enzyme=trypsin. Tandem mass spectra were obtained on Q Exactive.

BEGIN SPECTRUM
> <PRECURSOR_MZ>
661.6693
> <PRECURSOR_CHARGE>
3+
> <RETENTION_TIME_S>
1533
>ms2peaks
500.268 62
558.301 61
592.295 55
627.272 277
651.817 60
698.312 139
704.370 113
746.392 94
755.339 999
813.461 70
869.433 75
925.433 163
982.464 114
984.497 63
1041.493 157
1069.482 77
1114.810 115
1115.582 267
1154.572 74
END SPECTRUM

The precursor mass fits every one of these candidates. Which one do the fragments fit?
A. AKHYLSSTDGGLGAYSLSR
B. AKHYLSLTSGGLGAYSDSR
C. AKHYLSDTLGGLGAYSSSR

Best fit: B
How many b and y ions match? 1 for A, 10 for B and 1 for C.

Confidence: 0.99
Interpreted peaks: 755.339 y7 | 627.272 y5 | 1115.582 b11 | 925.433 y9 | 698.312 y6 | 982.464 y10 | 1069.482 y11 | 813.461 b7 | 984.497 b9-NH3 | 500.268 b4 | 558.301 b11²⁺